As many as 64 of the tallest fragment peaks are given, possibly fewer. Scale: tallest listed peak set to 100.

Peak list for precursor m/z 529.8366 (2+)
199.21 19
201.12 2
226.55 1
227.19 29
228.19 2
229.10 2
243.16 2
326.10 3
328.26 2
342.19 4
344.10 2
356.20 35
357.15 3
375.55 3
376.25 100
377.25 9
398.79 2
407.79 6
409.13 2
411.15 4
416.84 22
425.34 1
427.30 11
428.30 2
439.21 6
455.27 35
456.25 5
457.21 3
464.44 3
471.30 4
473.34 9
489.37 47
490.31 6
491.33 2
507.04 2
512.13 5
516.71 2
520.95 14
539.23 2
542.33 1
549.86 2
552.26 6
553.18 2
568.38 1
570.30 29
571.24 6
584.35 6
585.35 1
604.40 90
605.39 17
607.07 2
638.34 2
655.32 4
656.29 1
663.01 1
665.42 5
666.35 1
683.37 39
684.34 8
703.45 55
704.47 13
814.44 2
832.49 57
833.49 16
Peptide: ILEVDLK(+229.16) (50%); LLEVDLK(+229.16) (50%)
Peak labels for the leading candidate:
199.21 19 a2
201.12 2 unknown
226.55 1 unknown
227.19 29 b2
228.19 2 unknown
229.10 2 unknown
243.16 2 unknown
326.10 3 unknown
328.26 2 unknown
342.19 4 unknown
344.10 2 unknown
356.20 35 b3
357.15 3 b3 iso1
375.55 3 unknown
376.25 100 y1
377.25 9 y1 iso1
398.79 2 unknown
407.79 6 unknown
409.13 2 unknown
411.15 4 unknown
416.84 22 y5²⁺
425.34 1 unknown
427.30 11 a4
428.30 2 unknown
439.21 6 unknown
455.27 35 b4
456.25 5 b4 iso1
457.21 3 unknown
464.44 3 unknown
471.30 4 y2-H2O
473.34 9 y6²⁺
489.37 47 y2
490.31 6 y2 iso1
491.33 2 unknown
507.04 2 unknown
512.13 5 unknown
516.71 2 unknown
520.95 14 p-H2O²⁺
539.23 2 unknown
542.33 1 unknown
549.86 2 unknown
552.26 6 b5-H2O
553.18 2 b5-H2O iso1
568.38 1 unknown
570.30 29 b5
571.24 6 b5 iso1
584.35 6 unknown
585.35 1 unknown
604.40 90 y3
605.39 17 y3 iso1
607.07 2 unknown
638.34 2 unknown
655.32 4 unknown
656.29 1 unknown
663.01 1 unknown
665.42 5 b6-H2O
666.35 1 b6-H2O iso1
683.37 39 b6
684.34 8 b6 iso1
703.45 55 y4
704.47 13 y4 iso1
814.44 2 y5-H2O
832.49 57 y5
833.49 16 y5 iso1

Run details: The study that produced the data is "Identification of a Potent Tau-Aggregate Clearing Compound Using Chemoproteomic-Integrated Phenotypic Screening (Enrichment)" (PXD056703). The sample was obtained from Homo sapiens. Live SH-SY5Y cells treated with probe (5 µM) ± competitor (25 µM) 30 min; lysis, CuAAC click to biotin-azide, MeOH/CHCl3 precipitation, reduction/alkylation, streptavidin enrichment, on-bead trypsin digestion, TMT labelling, fractionation; Orbitrap Fusion Lumos. Sample conditions: strain: SH-SY5Y; material: cell lysate; extract: streptavidin enrichment of probe-labelled proteins. Digestion: trypsin. Mass spectrometer Orbitrap Fusion Lumos, fragmentation CID. Low-resolution MS/MS; allow 0.5 m/z on fragment masses.